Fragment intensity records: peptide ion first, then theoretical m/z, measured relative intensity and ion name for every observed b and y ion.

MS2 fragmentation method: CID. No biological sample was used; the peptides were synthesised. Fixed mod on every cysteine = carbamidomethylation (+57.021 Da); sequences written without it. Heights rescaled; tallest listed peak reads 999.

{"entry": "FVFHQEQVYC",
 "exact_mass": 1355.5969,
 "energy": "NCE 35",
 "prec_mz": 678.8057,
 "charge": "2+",
 "mass": [1015.500, 342.112, 1178.563, 916.431, 589.785, 441.180, 788.373, 508.253, 569.239, 659.330, 1110.467, 531.271, 963.399, 605.271, 826.340],
 "intensity": [999, 559, 539, 160, 140, 80, 60, 40, 40, 30, 30, 20, 20, 10, 10],
 "ann": ["b8", "y2", "b9", "b7", "b9++", "y3", "b6", "b8++", "y4", "b5", "y8", "b4", "y7", "y9++", "y6"]}

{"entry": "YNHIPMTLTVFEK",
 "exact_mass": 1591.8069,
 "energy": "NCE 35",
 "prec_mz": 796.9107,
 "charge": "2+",
 "mass": [1065.565, 528.257, 415.172, 658.358, 1178.649, 715.379, 423.224, 1170.598, 1315.708],
 "intensity": [999, 240, 200, 140, 80, 20, 10, 10, 10],
 "ann": ["y9", "b4", "b3", "y11++", "y10", "y12++", "y3", "b10", "y11"]}

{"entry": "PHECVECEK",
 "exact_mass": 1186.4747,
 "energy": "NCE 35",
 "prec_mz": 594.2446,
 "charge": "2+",
 "mass": [545.718, 953.370, 235.119, 824.328, 436.186, 565.229, 1041.376, 364.162, 664.297, 752.303, 623.261, 524.192, 912.334, 1090.429, 456.671, 521.192, 276.155],
 "intensity": [999, 659, 383, 159, 138, 138, 85, 74, 74, 74, 53, 42, 42, 42, 32, 32, 21],
 "ann": ["y8++", "y7", "b2", "y6", "y3", "y4", "b8", "b3", "y5", "b6", "b5", "b4", "b7", "y8", "b7++", "b8++", "y2"]}

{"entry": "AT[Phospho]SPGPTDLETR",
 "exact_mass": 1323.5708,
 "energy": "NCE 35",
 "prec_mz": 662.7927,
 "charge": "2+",
 "mass": [493.251, 536.767, 985.495, 831.421, 276.167, 518.293, 633.320, 416.214, 405.209, 888.442, 627.274, 1049.419, 591.217, 444.725, 494.165, 807.292, 1072.527, 340.090, 437.143, 734.368, 253.058, 367.688, 692.265, 920.376, 1150.466],
 "intensity": [999, 589, 549, 150, 140, 130, 110, 100, 80, 80, 70, 50, 40, 30, 30, 30, 30, 20, 20, 20, 10, 10, 10, 10, 10],
 "ann": ["y9++", "y10++", "y9", "y7", "y2", "y4", "y5", "y7++", "y3", "y8", "y11++", "b10", "b6", "y8++", "b5", "b8", "y10", "b3", "b4", "y6", "b2", "y6++", "b7", "b9", "b11"]}

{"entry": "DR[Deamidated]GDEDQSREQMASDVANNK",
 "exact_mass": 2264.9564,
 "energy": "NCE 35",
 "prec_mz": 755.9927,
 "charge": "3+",
 "mass": [997.429, 747.363, 725.341, 724.789, 818.400, 660.331, 681.825, 911.405, 949.441, 659.269, 545.304, 789.370, 846.884, 446.236, 861.337, 968.919, 595.239, 689.237, 803.824, 273.119, 603.775, 946.390, 375.199, 530.718, 574.210, 817.296, 1060.429, 261.156, 445.168, 475.224, 904.328, 1003.411, 1189.472, 1077.499, 1206.542],
 "intensity": [999, 669, 320, 240, 190, 140, 130, 130, 130, 100, 80, 80, 80, 70, 60, 60, 50, 50, 50, 40, 40, 40, 30, 30, 30, 30, 30, 20, 20, 20, 20, 20, 20, 10, 10],
 "ann": ["y18++", "y7", "y13++", "b12++", "y8", "y6", "y12++", "y16++", "y9", "b11++", "y5", "y14++", "y15++", "y4", "b15++", "y17++", "b10++", "b6", "b14++", "b2", "y11++", "b17++", "y3", "b9++", "b5", "b7", "b9", "y2", "b4", "y9++", "b8", "b18++", "b10", "y10", "y11"]}

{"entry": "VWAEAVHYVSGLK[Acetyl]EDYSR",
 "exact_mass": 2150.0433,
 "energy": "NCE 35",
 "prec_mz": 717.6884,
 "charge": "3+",
 "mass": [933.455, 669.284, 839.389, 741.891, 945.457, 540.241, 548.767, 656.340, 897.936, 1055.531, 1096.527, 988.973, 505.251, 1312.668, 420.198, 528.269, 656.838, 1009.495, 286.155, 425.214, 806.412, 1026.495, 1142.563, 1199.584, 833.415, 571.785, 600.296, 748.362, 863.925, 262.151, 797.897, 956.462, 478.735, 679.833, 793.399, 952.473, 357.192, 476.740, 557.272, 397.203, 486.235, 598.301, 1195.595],
 "intensity": [999, 460, 360, 310, 200, 190, 180, 180, 180, 160, 160, 130, 110, 100, 90, 90, 90, 90, 80, 80, 80, 80, 80, 80, 70, 60, 60, 60, 60, 50, 50, 50, 40, 40, 40, 40, 30, 30, 30, 20, 20, 20, 20],
 "ann": ["y16++", "y5", "y6", "b13++", "b16++", "y4", "y9++", "b6", "y15++", "b9", "y9", "b17++", "y8++", "b12", "y6++", "b9++", "b12++", "y8", "b2", "y3", "b14++", "y17++", "b10", "b11", "y14++", "b10++", "b11++", "y12++", "b15++", "y2", "y13++", "b8", "b8++", "y11++", "b7", "y7", "b3", "y7++", "b5", "b7++", "b4", "y10++", "y10"]}

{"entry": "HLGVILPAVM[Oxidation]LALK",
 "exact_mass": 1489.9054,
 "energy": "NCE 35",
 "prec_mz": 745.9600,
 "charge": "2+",
 "mass": [858.512, 633.408, 1240.770, 1084.680, 971.596, 251.150, 407.240, 520.324, 730.461, 616.365, 580.847, 524.305, 690.422, 450.787, 1183.748, 308.172, 672.907, 677.431, 801.498, 1231.723, 486.302, 1353.854, 591.353, 900.567, 1047.602, 429.760, 444.318, 542.844, 1344.807, 260.197, 592.378, 620.888, 761.459, 331.234, 381.233, 401.253, 1160.686, 365.734],
 "intensity": [999, 859, 849, 659, 509, 440, 420, 400, 210, 160, 150, 120, 120, 110, 110, 100, 100, 90, 90, 80, 70, 70, 60, 60, 60, 50, 50, 50, 50, 40, 40, 40, 40, 20, 20, 20, 20, 10],
 "ann": ["y8", "b6", "y12", "y10", "y9", "b2", "b4", "b5", "b7", "b12++", "b11++", "b10++", "y6", "b9++", "y11", "b3", "b13++", "y13++", "b8", "b12", "y9++", "y13", "y5", "b9", "b10", "y8++", "y4", "y10++", "b13", "y2", "y11++", "y12++", "y7", "y3", "y7++", "b8++", "b11", "b7++"]}

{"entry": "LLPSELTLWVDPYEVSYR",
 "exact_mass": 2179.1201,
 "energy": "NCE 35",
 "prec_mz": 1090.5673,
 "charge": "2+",
 "mass": [1313.616, 977.483, 1127.537, 1028.468, 1053.598, 913.441, 1152.666, 867.519, 1267.693, 1426.700, 1527.809, 754.435, 425.214, 653.387, 1755.920, 524.283, 1640.832, 540.303, 1656.852, 820.920],
 "intensity": [999, 819, 699, 529, 410, 310, 280, 230, 110, 110, 100, 80, 50, 50, 50, 30, 30, 20, 20, 10],
 "ann": ["y10", "y16++", "y9", "y8", "b9", "y7", "b10", "b8", "b11", "y11", "b13", "b7", "y3", "b6", "b15", "y4", "y13", "b5", "b14", "y13++"]}

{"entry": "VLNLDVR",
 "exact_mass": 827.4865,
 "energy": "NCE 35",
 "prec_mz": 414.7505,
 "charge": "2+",
 "mass": [616.341, 213.160, 274.187, 555.314, 389.214, 502.298, 327.203, 729.425, 440.287, 308.674, 365.216, 175.119],
 "intensity": [999, 300, 180, 130, 110, 110, 100, 50, 40, 30, 30, 20],
 "ann": ["y5", "b2", "y2", "b5", "y3", "y4", "b3", "y6", "b4", "y5++", "y6++", "y1"]}

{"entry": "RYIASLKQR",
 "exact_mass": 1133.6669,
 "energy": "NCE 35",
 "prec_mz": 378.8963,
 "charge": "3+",
 "mass": [431.272, 303.178, 351.716, 591.325, 433.256, 504.293, 704.409, 316.198, 544.357, 175.119, 489.790, 631.389, 272.682, 408.259, 216.140, 320.172, 352.708, 480.785, 702.426, 416.756, 296.166, 815.510, 832.504, 252.650, 152.092, 217.132],
 "intensity": [999, 979, 519, 500, 410, 400, 300, 270, 230, 200, 200, 200, 180, 150, 110, 80, 60, 60, 60, 50, 40, 30, 30, 20, 10, 10],
 "ann": ["y3", "y2", "y6++", "b5", "b3", "b4", "b6", "y5++", "y4", "y1", "y8++", "y5", "y4++", "y7++", "y3++", "b2", "b6++", "b8++", "y6", "b7++", "b5++", "y7", "b7", "b4++", "y2++", "b3++"]}

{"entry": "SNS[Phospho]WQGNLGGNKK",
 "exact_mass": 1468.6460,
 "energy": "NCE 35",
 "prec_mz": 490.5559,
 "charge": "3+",
 "mass": [458.254, 394.225, 634.793, 551.294, 503.294, 555.160, 202.082, 446.272, 616.378, 683.219, 365.714, 369.081, 691.814, 252.150, 308.692, 662.278, 787.442, 854.283],
 "intensity": [999, 320, 260, 200, 140, 110, 100, 80, 40, 40, 30, 30, 30, 20, 20, 20, 10, 10],
 "ann": ["y9++", "y8++", "y11++", "y10++", "y5", "b4", "b2", "y4", "y6", "b5", "y7++", "b3", "y12++", "y5++", "y6++", "b12++", "y8", "b7"]}